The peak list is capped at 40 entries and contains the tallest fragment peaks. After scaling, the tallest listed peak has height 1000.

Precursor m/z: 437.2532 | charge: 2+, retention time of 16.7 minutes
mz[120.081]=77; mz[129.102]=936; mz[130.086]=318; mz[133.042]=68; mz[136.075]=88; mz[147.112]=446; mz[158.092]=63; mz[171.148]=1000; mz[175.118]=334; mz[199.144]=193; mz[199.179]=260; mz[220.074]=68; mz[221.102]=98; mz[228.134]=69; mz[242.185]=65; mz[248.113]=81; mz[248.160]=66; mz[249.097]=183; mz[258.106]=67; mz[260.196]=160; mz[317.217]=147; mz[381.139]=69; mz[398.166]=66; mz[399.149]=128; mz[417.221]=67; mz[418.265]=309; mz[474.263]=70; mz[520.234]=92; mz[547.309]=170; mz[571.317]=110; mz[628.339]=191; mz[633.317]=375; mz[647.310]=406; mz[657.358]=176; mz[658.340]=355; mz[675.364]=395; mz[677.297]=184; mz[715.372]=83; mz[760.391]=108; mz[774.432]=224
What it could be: {"VVQETGIK": "confident, 99%"}
Molecular formula: C38H68N10O13
Monoisotopic mass: 872.4967 Da
Explained intensity: 60%
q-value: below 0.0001
Source protein: Integrator complex subunit 6 (Ints6, Q6PCM2)
Organism: Mus musculus
Measured neutral mass: 872.492 Da
Fragment annotation:
129.102: y1-H2O
130.086: y1-NH3
147.112: y1
171.148: a2
199.144: b2
228.134: int(VQ)
242.185: y2-H2O
258.106: int(QE)
260.196: y2
317.217: y3
418.265: y4
547.309: y5
657.358: y6-H2O
658.340: y6-NH3
675.364: y6
774.432: y7
Looks chimeric with: C(cam)SGPGLER (2+), giving y1 175.118, y4 474.263, y5 571.317, y6 628.339, y7 715.372

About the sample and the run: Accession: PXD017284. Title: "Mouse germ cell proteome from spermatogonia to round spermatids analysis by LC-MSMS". Sample organism: Mus musculus. Conditions of this sample: material: male germ cells; fraction: fraction 1. Peptides were produced with trypsin as the protease. Precursors were fragmented using HCD; instrument: Q Exactive HF.